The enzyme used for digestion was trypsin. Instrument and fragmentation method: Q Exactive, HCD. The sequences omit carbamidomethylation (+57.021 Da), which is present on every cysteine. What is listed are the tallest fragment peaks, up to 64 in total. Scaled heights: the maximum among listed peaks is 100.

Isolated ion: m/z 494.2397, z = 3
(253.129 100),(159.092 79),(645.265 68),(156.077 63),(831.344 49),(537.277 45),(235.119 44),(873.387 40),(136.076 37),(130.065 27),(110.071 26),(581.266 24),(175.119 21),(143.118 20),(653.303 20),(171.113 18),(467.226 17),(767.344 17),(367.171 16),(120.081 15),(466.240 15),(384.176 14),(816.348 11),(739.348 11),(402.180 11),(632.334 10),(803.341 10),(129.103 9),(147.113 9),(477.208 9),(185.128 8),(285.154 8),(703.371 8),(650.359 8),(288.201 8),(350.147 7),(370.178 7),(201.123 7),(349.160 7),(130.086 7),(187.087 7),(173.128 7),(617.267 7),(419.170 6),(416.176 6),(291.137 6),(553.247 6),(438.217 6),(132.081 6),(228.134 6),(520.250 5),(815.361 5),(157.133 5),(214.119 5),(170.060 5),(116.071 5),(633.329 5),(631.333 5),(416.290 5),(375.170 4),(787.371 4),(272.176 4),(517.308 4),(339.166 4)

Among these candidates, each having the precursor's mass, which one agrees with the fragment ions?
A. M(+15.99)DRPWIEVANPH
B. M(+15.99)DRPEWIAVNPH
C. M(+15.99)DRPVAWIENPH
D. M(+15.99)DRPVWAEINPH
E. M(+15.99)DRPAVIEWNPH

The answer is M(+15.99)DRPEWIAVNPH, option B. b and y ions that find a matching peak: 6 for A, 10 for B, 4 for C, 4 for D and 5 for E.

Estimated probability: 99%
Labelled peaks:
- 253.129: y2+
- 159.092: immonium W
- 645.265: b5+
- 156.077: y1+
- 831.344: b6+
- 537.277: y5+
- 235.119: y2-H2O+
- 110.071: immonium H
- 581.266: b5-CH4SO+
- 143.118: int AV-CO
- 171.113: int AV
- 767.344: b6-CH4SO+
- 367.171: y3+
- 466.240: y4+
- 185.128: int IA
- 285.154: int AVN
- 650.359: y6+
- 350.147: y3-NH3+
- 349.160: y3-H2O+
- 617.267: a5+
- 419.170: b3+
- 416.176: b6++
- 520.250: y5-NH3+
- 157.133: int IA-CO
- 214.119: int VN
- 633.329: y6-NH3+